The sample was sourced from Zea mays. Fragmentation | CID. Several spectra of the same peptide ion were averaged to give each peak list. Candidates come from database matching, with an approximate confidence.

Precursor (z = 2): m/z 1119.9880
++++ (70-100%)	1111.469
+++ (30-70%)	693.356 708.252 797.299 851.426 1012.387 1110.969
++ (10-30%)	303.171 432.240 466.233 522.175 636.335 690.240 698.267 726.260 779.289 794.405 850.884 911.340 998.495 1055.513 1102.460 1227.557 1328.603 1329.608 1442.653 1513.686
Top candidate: SYDSSWANTGDGFGTGGLYGAR
Confidence: 0.99
Calculated mass: 2237.9614 Da
Bonds covered: 12 of 21
Order taken from the database: S1-W6, G10-D11, G17-L18, G20-R22
Peak labels: 303.17 y(3), 466.23 y(4), 522.18 b(5)-H2O, 636.34 y(6), 693.36 y(7), 698.27 a(6), 708.25 b(6)-H2O, 726.26 b(6), 779.29 b(7)-H2O, 794.41 y(8), 797.30 b(7), 851.43 y(9), 911.34 b(8), 998.50 y(10), 1012.39 b(9), 1055.51 y(11), 1110.97 parent-H2O 2+, 1111.47 parent-NH3 2+, 1227.56 y(13), 1328.60 y(14), 1329.61 y(14) iso1, 1442.65 y(15), 1513.69 y(16)